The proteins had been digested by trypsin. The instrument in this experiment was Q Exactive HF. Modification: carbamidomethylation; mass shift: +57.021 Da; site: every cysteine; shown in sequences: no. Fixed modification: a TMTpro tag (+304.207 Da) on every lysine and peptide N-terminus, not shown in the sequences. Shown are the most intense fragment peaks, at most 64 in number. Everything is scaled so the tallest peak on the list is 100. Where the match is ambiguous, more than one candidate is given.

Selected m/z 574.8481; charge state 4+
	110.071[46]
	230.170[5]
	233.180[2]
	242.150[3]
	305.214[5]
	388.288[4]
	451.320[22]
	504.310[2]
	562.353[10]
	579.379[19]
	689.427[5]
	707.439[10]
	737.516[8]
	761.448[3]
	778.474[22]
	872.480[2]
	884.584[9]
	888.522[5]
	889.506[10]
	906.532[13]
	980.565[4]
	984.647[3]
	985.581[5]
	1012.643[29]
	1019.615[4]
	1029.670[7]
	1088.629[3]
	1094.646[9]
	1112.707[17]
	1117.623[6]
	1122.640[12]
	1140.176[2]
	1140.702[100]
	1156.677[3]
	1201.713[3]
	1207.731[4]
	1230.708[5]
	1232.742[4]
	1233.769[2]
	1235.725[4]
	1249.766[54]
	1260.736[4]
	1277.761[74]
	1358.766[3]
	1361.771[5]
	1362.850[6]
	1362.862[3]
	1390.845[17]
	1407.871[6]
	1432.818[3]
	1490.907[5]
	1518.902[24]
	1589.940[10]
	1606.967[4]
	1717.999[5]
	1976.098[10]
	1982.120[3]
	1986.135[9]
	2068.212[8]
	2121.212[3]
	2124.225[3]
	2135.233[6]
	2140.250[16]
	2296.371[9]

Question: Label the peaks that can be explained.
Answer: 1140.702 b4 | 1277.761 b5 | 1249.766 a5 | 110.071 immonium H | 1012.643 b3 | 1518.902 b7 | 451.320 y1 | 778.474 y4 | 579.379 y2 | 1112.707 a4 | 1390.845 b6 | 906.532 y5 | 707.439 y3 | 562.353 y2-NH3 | 889.506 y5-NH3 | 1589.940 b8 | 884.584 b2 | 2296.371 precursor | 737.516 b1 | 1362.850 a6 | 1717.999 b9 | 305.214 tag ion | 689.427 y3-H2O | 1490.907 a7 | 1019.615 y6 | 1260.736 b5-NH3 | 761.448 y4-NH3 | 984.647 a3 | 242.150 internal-IQ | 1156.677 y7

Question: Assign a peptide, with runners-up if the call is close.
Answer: KFQQHIQAQQK
Certainty: 99%
Alternatives: none in contention

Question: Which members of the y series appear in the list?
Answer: y1, y2, y3, y4, y5, y6 and y7.

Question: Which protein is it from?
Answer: Serine/threonine-protein kinase TAO1 (Taok1, O88664), residues 535 to 545.

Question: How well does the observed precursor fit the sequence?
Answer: The calculated value is m/z 574.8481, and the resulting error is 0.0 ppm.